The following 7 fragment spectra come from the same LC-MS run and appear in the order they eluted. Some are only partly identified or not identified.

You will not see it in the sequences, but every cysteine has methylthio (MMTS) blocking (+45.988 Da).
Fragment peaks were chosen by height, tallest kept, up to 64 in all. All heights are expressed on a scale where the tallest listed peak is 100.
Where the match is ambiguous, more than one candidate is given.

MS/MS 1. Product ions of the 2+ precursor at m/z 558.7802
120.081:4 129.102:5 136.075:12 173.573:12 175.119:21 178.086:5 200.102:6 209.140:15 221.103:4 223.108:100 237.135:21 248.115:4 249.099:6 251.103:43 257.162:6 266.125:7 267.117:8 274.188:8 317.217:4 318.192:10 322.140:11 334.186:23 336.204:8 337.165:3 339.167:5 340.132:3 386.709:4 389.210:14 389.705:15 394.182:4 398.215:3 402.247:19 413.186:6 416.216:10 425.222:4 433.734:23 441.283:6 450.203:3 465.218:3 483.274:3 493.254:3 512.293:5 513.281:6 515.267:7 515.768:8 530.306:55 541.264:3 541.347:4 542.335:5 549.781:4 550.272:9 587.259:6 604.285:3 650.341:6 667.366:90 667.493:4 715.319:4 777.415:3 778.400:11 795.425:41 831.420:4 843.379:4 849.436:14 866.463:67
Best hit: SYAQHQQVR (prob. 99%)
Fragment matches: Y immonium = 136.075, y1 = 175.119, internal AQ = 200.102, a2 = 223.108, b2 = 251.103, y2-NH3 = 257.162, internal QH = 266.125, y2 = 274.188, b3 = 322.140, y5(2+) = 334.186, internal AQH = 337.165, y6-NH3(2+) = 389.705, internal QHQ = 394.182, y6(2+) = 398.215, y3 = 402.247, b7-H2O(2+) = 413.186, y7-NH3(2+) = 425.222, y7(2+) = 433.734, b4 = 450.203, internal HQQV = 493.254, y4-H2O = 512.293, y4-NH3 = 513.281, y8(2+) = 515.267, y8(2+) 13C = 515.768, y4 = 530.306, parent-H2O(2+) = 549.781, parent-NH3(2+) = 550.272, b5 = 587.259, y5-NH3 = 650.341, y5 = 667.366, b6 = 715.319, y6-NH3 = 778.400, y6 = 795.425, b7 = 843.379, y7-NH3 = 849.436, y7 = 866.463

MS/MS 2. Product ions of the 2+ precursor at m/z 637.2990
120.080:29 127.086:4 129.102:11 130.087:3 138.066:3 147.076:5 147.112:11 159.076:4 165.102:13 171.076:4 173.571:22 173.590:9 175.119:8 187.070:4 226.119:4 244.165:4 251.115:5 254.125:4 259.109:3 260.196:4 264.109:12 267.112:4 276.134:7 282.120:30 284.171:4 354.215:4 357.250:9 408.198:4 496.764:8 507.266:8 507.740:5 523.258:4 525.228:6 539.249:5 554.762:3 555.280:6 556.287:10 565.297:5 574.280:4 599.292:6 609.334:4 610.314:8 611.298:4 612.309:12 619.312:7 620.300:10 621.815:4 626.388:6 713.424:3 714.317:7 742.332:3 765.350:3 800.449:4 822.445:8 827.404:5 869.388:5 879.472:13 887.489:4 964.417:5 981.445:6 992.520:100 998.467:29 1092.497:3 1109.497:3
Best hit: FQGNLDNNSHK (prob. 99%)
Fragment matches: F immonium = 120.080, y1-H2O = 129.102, y1-NH3 = 130.087, y1 = 147.112, b2-NH3 = 259.109, b2 = 276.134, y2 = 284.171, y10-H2O(2+) = 554.762, y5 = 599.292, y6 = 714.317, y7 = 827.404, y9-NH3 = 981.445, y9 = 998.467

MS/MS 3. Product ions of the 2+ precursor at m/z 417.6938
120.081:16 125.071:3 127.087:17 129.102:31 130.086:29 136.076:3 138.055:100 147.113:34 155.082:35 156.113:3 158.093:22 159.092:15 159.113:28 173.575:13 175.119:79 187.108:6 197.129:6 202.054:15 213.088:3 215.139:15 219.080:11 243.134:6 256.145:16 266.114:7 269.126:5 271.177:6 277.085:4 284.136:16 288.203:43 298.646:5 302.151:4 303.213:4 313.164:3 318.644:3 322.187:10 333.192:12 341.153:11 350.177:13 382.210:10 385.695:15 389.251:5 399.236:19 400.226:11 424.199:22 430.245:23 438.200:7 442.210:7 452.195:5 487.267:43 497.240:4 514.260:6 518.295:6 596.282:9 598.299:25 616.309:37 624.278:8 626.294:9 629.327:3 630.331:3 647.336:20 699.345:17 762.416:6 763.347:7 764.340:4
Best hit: AM(+15.99)EGPWK (prob. 99%)
Fragment matches: y1-H2O = 129.102, y1-NH3 = 130.086, y1 = 147.113, b2-CH4SO = 155.082, W immonium = 159.092, b2 = 219.080, y2 = 333.192, parent-CH4SO(2+) = 385.695, y3 = 430.245, b5-CH4SO = 438.200, y4 = 487.267, y5-H2O = 598.299, y5 = 616.309, b6-CH4SO = 624.278, y6-CH4SO = 699.345, y6 = 763.347

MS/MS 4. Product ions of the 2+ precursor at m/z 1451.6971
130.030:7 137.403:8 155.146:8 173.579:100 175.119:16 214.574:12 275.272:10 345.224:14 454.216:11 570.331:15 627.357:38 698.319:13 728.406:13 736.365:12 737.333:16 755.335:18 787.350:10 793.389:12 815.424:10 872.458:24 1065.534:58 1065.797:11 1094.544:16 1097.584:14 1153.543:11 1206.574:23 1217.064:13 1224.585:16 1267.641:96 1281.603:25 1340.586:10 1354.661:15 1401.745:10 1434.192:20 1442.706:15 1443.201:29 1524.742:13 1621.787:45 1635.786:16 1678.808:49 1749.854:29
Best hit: GPTGSAGTSGPP(+15.99)GLAGPP(+15.99)GSP(+15.99)GPQGSTGPQGIR (prob. 35%)
Fragment matches: y1 = 175.119, y3 = 345.224, y5 = 570.331, y6 = 627.357, b9-H2O = 698.319, y7 = 728.406, b10-H2O = 755.335, y9 = 872.458, y23(2+) = 1065.534, y11 = 1097.584, b14 = 1153.543, b15-H2O = 1206.574, b15 = 1224.585, y13 = 1267.641, b16 = 1281.603, y14 = 1354.661, parent-H2O(2+) = 1442.706, parent-NH3(2+) = 1443.201, y16 = 1524.742, y17 = 1621.787, y18 = 1678.808, y19 = 1749.854

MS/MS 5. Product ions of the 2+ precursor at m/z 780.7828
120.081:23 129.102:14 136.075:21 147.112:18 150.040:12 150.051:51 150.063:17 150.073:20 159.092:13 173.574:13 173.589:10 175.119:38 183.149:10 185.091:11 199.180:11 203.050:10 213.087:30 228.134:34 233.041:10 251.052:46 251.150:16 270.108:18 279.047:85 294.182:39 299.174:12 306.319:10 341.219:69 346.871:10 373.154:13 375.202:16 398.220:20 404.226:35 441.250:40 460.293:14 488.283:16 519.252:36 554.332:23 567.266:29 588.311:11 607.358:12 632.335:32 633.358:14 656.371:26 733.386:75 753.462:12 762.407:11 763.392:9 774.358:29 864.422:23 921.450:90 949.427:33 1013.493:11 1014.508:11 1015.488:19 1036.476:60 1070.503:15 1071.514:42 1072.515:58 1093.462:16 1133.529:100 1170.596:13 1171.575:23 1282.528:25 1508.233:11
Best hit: CECPN(+0.98)GMTLDATGR (prob. 99%)
Fragment matches: y1 = 175.119, a2 = 251.052, internal PN(+0.98)G = 270.108, b2 = 279.047, y4 = 404.226, y5 = 519.252, y11(2+) = 567.266, y6 = 632.335, y7 = 733.386, y8 = 864.422, y9 = 921.450, y10 = 1036.476, y11 = 1133.529, y12 = 1282.528

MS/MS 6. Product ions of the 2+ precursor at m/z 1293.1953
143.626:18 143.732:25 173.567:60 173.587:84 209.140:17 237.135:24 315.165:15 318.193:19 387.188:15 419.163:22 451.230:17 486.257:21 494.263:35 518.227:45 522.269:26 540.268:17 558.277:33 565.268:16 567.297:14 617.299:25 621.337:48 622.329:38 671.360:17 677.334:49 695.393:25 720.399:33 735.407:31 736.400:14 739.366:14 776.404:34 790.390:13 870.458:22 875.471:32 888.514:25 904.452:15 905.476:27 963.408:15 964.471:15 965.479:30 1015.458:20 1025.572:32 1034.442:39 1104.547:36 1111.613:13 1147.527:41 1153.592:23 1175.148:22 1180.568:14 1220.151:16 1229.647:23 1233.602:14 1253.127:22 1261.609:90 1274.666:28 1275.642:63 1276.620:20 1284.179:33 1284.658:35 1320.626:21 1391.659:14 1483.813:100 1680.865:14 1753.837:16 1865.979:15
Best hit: HVVDAVVNAANENLLHGSGLAGSLVK isolated at M+1 (prob. 80%)
Fragment matches: a2 = 209.140, b2 = 237.135, b3-H2O = 318.193, b4 = 451.230, b5 = 522.269, b6 = 621.337, b7 = 720.399, y10 = 888.514, b9 = 905.476, y11 = 1025.572, b23-H2O(2+) = 1104.547, parent-NH3(2+) = 1284.179

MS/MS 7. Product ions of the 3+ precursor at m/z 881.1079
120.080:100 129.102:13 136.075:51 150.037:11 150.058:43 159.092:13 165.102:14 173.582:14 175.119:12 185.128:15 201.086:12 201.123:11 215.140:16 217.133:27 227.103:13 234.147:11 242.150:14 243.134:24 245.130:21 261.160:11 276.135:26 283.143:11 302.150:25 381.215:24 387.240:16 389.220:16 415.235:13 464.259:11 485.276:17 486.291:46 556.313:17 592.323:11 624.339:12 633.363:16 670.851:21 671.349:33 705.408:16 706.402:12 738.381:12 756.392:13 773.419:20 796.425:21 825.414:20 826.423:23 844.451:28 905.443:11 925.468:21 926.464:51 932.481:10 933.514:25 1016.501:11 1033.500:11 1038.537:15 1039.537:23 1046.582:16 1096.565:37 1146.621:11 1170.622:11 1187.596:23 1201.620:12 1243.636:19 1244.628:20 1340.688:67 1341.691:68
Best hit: FQSILAEDFLEFYLEYFPELK (prob. 90%)
Fragment matches: F immonium = 120.080, y1-H2O = 129.102, Y immonium = 136.075, b2 = 276.135, y4 = 486.291, y5 = 633.363, y6 = 796.425, y7 = 925.468, b9-H2O = 1033.500, y8 = 1038.537, y9 = 1201.620

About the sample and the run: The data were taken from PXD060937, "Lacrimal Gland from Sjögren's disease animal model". Source organism: Mus musculus. Experimental condition: material: lacrimal gland; strain: NOR/LtJ (NOD-derived); health: Sjögren's disease model (dry eye); time: 38 weeks of age; extract: urea lysate, S-Trap tryptic digest. The sample was digested using trypsin. Instrument and fragmentation method: Orbitrap Fusion ETD, HCD.